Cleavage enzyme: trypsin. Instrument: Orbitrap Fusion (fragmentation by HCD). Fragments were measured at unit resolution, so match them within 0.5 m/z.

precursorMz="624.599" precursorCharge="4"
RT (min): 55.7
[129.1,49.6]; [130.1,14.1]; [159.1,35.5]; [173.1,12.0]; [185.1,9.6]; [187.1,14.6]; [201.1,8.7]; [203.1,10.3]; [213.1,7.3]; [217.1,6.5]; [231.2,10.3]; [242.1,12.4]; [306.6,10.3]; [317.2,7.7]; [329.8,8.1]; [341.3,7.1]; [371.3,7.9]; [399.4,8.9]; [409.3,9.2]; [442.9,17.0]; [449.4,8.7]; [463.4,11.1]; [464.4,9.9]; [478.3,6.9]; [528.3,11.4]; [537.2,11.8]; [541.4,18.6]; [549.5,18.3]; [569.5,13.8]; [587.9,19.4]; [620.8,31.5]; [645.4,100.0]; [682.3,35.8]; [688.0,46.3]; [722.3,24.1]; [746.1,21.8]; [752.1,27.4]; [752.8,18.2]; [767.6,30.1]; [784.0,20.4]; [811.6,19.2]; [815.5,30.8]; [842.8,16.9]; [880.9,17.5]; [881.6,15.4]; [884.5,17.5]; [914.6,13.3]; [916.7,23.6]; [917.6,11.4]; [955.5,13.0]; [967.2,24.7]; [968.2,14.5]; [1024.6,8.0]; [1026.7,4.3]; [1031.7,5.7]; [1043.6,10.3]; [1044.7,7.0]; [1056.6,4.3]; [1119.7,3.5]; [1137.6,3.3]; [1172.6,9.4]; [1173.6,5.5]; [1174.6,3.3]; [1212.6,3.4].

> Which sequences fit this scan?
{"LKESSHSGVVLSVEEVEAGLKGLK": 0.99}

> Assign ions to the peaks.
129.1 -> y(1)-H2O | 159.1 -> y(3)²⁺ | 242.1 -> b(2) | 317.2 -> y(3) | 371.3 -> b(3) | 409.3 -> b(12)³⁺ | 463.4 -> b(9)²⁺ | 528.3 -> b(5)-NH3 or b(15)³⁺ | 541.4 -> y(5)-NH3 | 569.5 -> b(11)²⁺ | 682.3 -> b(6) | 784.0 -> b(23)³⁺ | 815.5 -> y(8) | 914.6 -> y(9) | 967.2 -> y(19)-H2O²⁺ | 1024.6 -> b(10) | 1043.6 -> y(10) | 1044.7 -> y(10)+i | 1119.7 -> b(11)-H2O | 1137.6 -> b(11) | 1172.6 -> y(11) | 1173.6 -> y(11)+i